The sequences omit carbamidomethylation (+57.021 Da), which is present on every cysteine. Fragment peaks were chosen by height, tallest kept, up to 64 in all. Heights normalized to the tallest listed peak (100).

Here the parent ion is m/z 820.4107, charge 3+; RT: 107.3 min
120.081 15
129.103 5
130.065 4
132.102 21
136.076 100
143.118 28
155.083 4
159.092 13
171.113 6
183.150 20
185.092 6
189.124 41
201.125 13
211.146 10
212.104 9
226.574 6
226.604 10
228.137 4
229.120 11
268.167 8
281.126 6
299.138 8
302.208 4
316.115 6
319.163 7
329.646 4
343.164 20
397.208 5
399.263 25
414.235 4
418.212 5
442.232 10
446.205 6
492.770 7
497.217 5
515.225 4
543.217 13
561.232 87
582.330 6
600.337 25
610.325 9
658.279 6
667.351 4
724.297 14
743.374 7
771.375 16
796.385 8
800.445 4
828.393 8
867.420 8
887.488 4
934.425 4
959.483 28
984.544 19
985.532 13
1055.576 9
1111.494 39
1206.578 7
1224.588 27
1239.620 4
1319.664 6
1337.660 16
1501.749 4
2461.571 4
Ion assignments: 120.08: Imm-F | 132.10: y1 | 136.08: Imm-Y | 143.12: a2 | 155.08: int(GP) | 171.11: b2 | 183.15: int(PL-CO) | 189.12: y2 | 201.13: int(DL-CO) | 211.15: int(PL) | 212.10: int(PGG) | 228.14: b3 | 229.12: int(DL) | 268.17: int(GPL) | 299.14: int(PGGS) | 302.21: y3 | 316.12: int(AED) | 343.16: b4 | 397.21: int(PLGE) | 399.26: y4 | 446.21: int(PGGSF) | 561.23: int(PGGSFD) | 582.33: a7 | 610.33: b7 | 667.35: b8 | 796.39: b9 | 867.42: b10 | 959.48: y10 | 1111.49: b12 | 1206.58: b13-H2O | 1224.59: b13 | 1319.66: b14-H2O | 1337.66: b14
Suggested sequence: VAGDGPLGEAEDLLYPGGSFDPLGL
Confidence: firm
Modified residues: none | Formula: C111H167N25O38 | Mass error: +8.1 ppm | Share of listed intensity explained: 71% | Cleavages seen: 15 of 24 | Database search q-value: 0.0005 | Measured neutral mass: 2458.210 Da | Specificity: one end was not made by the enzyme | Order taken from the database: V1-A2, G5-L7, E11-D12, P16-D21

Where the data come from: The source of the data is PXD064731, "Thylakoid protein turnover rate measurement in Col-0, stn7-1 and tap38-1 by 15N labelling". The sample under study is from Arabidopsis thaliana. The sample: strain: Col-0; genotype: wild type; treatment: 15N metabolic labelling. Digestion protease: trypsin. Mass spectrometer: Orbitrap Exploris 240. Fragmentation method: HCD.